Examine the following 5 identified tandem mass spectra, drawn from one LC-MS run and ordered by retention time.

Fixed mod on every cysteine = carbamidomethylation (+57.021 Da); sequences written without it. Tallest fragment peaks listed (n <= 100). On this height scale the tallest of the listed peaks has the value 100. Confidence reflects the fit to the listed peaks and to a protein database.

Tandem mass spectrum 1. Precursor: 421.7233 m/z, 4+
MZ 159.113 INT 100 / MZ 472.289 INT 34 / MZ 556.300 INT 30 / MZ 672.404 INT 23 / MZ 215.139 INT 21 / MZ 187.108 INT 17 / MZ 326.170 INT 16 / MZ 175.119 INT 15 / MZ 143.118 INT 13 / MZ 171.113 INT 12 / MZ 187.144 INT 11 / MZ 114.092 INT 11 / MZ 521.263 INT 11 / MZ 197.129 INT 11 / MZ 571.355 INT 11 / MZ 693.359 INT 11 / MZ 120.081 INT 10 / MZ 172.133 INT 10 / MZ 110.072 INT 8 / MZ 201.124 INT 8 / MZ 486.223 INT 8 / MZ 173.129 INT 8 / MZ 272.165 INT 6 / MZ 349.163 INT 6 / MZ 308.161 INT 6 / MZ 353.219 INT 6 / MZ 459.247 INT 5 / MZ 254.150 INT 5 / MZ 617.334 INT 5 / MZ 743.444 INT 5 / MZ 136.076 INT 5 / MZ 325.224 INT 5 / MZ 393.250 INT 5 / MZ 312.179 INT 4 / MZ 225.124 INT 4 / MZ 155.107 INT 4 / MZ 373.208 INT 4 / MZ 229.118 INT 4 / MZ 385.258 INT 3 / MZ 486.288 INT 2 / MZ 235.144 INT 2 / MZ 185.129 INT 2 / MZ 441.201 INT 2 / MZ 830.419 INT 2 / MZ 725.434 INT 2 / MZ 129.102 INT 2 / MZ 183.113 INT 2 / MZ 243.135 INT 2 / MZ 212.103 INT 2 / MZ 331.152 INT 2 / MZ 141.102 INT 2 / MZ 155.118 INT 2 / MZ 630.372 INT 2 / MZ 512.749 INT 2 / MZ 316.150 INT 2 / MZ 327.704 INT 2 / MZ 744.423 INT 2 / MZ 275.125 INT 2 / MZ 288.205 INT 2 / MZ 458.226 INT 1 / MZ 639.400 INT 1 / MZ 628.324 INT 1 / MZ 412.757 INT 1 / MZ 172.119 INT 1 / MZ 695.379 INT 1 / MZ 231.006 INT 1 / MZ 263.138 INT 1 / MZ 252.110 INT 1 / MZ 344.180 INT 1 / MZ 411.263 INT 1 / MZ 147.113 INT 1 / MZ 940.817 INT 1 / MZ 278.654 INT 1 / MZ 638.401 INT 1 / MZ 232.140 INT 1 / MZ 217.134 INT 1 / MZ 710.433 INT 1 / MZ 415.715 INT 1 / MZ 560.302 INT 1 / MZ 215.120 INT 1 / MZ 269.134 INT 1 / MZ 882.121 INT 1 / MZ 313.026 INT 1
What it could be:
* SVELTLPNHHPFHR - high
Protein's organism: Homo sapiens
Order taken from the database: S1-V2, T5-L6, P7-N8
Identified fragments: 110.072 -> H immonium, 120.081 -> F immonium, 159.113 -> a2, 175.119 -> y1, 187.108 -> b2, 187.144 -> LT-CO internal, 197.129 -> LT-H2O internal, 201.124 -> VE-CO internal, 212.103 -> PN internal, 215.139 -> LT internal, 225.124 -> EL-H2O internal, 229.118 -> VE internal, 243.135 -> EL internal, 252.110 -> NH internal, 275.125 -> HH internal, 278.654 -> y4++, 312.179 -> y2, 316.150 -> b3, 326.170 -> ELT-H2O internal, 344.180 -> ELT internal, 349.163 -> PNH internal, 415.715 -> y6++, 459.247 -> y3, 486.223 -> PNHH internal, 512.749 -> y8-NH3++, 521.263 -> y8++, 556.300 -> y4, 628.324 -> y10++, 693.359 -> y5, 830.419 -> y6

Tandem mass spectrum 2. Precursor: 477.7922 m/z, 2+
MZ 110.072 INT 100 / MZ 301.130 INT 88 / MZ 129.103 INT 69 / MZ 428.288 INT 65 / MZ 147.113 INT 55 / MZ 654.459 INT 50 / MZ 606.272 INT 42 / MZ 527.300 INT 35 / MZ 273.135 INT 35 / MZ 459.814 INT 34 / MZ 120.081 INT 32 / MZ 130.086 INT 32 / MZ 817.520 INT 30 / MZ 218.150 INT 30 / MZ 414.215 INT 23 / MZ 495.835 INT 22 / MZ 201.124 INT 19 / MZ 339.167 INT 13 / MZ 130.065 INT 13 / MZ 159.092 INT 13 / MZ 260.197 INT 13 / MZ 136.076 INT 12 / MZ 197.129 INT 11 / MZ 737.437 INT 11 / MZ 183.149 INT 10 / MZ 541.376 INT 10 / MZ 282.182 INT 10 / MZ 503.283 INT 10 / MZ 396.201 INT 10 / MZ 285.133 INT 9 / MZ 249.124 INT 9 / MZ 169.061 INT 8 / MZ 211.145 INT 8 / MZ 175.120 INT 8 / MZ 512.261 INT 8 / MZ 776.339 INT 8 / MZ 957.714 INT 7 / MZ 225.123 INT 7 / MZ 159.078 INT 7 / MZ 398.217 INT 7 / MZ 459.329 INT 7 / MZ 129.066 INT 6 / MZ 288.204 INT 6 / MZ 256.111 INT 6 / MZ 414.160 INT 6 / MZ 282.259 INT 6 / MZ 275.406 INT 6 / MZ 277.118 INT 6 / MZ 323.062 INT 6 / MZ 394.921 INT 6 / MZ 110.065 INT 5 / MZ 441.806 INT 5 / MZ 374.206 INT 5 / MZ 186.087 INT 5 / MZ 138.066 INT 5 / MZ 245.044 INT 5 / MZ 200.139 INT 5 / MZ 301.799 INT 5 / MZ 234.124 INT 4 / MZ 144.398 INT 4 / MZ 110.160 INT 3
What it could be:
* HYLIPLAK - high
Protein's organism: Homo sapiens
Order taken from the database: P5-L6
Identified fragments: 110.072 -> H immonium, 129.103 -> y1-H2O, 130.086 -> y1-NH3, 136.076 -> Y immonium, 147.113 -> y1, 183.149 -> IP-CO internal, 200.139 -> y2-H2O, 201.124 -> y2-NH3, 211.145 -> IP internal, 218.150 -> y2, 273.135 -> a2, 282.182 -> PLA internal, 301.130 -> b2, 396.201 -> b3-H2O, 414.215 -> b3, 428.288 -> y4, 527.300 -> b4, 541.376 -> y5, 654.459 -> y6, 737.437 -> b6, 817.520 -> y7

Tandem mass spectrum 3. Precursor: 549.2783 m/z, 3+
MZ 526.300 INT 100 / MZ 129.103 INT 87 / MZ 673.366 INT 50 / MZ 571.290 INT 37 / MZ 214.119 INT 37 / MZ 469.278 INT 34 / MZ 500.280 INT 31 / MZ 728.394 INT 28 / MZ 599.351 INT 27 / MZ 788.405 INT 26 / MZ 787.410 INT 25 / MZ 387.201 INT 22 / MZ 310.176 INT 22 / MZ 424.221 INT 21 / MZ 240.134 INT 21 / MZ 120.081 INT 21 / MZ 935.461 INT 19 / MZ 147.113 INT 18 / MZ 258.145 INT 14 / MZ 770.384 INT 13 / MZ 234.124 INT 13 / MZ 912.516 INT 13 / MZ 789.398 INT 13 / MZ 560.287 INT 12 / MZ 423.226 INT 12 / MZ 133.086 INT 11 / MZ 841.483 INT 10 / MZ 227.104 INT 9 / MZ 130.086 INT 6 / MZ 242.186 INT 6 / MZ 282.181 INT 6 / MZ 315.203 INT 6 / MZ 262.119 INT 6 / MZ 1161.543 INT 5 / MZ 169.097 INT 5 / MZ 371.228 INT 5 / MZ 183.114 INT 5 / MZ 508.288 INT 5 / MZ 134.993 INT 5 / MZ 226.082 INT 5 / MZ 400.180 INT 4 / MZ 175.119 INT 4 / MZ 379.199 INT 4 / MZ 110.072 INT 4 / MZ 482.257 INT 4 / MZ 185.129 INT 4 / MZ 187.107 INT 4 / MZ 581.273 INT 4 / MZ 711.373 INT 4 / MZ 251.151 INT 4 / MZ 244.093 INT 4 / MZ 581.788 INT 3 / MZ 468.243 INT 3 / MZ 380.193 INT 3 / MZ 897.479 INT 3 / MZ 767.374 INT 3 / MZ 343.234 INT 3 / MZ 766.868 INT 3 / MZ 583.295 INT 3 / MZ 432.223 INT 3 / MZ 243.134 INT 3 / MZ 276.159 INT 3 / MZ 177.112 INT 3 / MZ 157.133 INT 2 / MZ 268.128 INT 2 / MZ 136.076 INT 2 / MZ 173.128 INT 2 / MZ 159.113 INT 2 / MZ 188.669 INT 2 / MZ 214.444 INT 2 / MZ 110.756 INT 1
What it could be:
* IKENPEFDLHFEK - high
Protein's organism: Homo sapiens
Order taken from the database: P5-E6
Identified fragments: 110.072 -> H immonium, 120.081 -> F immonium, 129.103 -> y1-H2O, 130.086 -> y1-NH3, 147.113 -> y1, 177.112 -> b3-H2O++, 242.186 -> b2, 258.145 -> y2-H2O, 276.159 -> y2, 343.234 -> a3, 371.228 -> b3, 423.226 -> y3, 468.243 -> y7++, 560.287 -> y4, 581.273 -> y9++, 673.366 -> y5, 711.373 -> b6, 766.868 -> y12++, 767.374 -> y12++ isotope, 770.384 -> y6-H2O, 788.405 -> y6, 935.461 -> y7, 1161.543 -> y9

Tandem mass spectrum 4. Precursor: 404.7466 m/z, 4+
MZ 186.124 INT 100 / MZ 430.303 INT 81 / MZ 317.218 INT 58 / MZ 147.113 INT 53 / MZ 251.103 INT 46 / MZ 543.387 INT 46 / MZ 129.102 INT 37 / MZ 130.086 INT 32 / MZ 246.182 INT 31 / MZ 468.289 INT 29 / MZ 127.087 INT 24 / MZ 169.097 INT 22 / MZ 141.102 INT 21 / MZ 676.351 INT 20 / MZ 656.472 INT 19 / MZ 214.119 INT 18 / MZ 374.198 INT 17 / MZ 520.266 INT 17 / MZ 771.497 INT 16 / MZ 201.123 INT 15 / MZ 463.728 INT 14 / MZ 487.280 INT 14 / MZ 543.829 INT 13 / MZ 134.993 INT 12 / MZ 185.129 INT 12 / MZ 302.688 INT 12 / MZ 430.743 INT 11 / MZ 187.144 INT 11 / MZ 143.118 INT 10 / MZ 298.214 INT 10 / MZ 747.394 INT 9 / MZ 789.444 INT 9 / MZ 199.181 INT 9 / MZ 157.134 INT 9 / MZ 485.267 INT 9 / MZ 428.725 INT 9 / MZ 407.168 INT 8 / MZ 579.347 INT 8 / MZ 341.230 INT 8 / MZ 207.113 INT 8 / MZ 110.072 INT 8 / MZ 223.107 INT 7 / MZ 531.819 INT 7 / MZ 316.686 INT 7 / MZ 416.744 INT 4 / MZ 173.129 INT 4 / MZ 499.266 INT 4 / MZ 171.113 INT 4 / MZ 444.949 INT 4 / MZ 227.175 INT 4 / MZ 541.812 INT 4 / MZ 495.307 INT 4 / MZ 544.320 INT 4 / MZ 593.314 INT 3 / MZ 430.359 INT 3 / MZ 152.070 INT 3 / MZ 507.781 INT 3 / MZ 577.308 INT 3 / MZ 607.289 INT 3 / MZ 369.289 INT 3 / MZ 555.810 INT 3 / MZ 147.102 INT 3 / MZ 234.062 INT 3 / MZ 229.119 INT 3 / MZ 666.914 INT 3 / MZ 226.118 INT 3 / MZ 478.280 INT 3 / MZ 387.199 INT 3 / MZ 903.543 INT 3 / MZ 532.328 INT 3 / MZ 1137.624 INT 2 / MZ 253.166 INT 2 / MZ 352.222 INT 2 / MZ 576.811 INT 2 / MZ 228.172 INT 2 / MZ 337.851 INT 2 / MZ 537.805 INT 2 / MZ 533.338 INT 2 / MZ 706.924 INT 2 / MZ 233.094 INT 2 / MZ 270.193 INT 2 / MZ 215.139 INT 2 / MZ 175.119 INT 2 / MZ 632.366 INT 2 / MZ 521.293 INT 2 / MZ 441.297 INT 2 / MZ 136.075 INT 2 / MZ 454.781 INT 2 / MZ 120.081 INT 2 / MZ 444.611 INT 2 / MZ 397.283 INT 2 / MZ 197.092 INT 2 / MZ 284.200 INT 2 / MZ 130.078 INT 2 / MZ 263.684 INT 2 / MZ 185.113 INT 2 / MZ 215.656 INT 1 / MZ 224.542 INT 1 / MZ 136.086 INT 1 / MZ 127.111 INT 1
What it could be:
* NVALRPGHDLLLAVK - high
Protein's organism: Homo sapiens
Order taken from the database: N1-V2, L4-R5, P6-G7
Identified fragments: 110.072 -> H immonium, 129.102 -> y1-H2O, 130.086 -> y1-NH3, 143.118 -> VA-CO internal, 147.113 -> y1, 157.134 -> AL-CO internal, 171.113 -> VA internal, 185.129 -> AL internal, 186.124 -> a2, 197.092 -> b2-NH3, 199.181 -> LL-CO internal, 201.123 -> DL-CO internal, 214.119 -> b2, 215.656 -> y4++, 227.175 -> LL internal, 228.172 -> y2-H2O, 229.119 -> DL internal, 246.182 -> y2, 263.684 -> y5-NH3++, 270.193 -> LR internal, 298.214 -> LLA internal, 317.218 -> y3, 341.230 -> ALR internal, 397.283 -> LLAV internal, 407.168 -> PGHD internal, 430.303 -> y4, 444.611 -> y12+++, 454.781 -> y8++, 468.289 -> y13+++, 531.819 -> y10++, 543.387 -> y5, 656.472 -> y6, 771.497 -> y7

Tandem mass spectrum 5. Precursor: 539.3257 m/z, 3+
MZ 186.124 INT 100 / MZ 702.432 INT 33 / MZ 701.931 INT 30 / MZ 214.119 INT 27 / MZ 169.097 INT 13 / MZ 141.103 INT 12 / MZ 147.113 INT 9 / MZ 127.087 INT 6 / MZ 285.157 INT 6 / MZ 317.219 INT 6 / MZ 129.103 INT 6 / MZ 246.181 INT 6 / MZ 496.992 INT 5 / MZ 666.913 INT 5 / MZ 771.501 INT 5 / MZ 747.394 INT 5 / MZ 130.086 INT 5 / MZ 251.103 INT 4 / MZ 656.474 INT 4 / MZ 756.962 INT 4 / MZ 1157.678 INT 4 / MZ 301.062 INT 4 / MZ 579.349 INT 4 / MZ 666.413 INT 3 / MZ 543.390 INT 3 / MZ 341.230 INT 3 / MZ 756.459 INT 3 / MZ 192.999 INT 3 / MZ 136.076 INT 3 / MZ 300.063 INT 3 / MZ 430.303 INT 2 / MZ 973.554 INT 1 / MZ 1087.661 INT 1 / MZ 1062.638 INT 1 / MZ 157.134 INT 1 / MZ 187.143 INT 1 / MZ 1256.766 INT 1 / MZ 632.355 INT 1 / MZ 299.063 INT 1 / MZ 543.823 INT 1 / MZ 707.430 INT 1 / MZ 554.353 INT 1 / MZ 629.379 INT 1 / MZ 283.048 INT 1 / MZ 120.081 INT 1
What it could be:
* NVALRPGHDLLLAVK - high
Protein's organism: Homo sapiens
Order taken from the database: N1-V2, L4-R5, P6-H8
Identified fragments: 129.103 -> y1-H2O, 130.086 -> y1-NH3, 147.113 -> y1, 186.124 -> a2, 214.119 -> b2, 246.181 -> y2, 285.157 -> b3, 317.219 -> y3, 341.230 -> ALR internal, 430.303 -> y4, 543.390 -> y5, 656.474 -> y6, 666.413 -> y12++, 666.913 -> y12++ isotope, 701.931 -> y13++, 702.432 -> y13++ isotope, 771.501 -> y7, 1062.638 -> y10

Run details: This sample is of Homo sapiens origin. For these spectra the fragmentation method was HCD.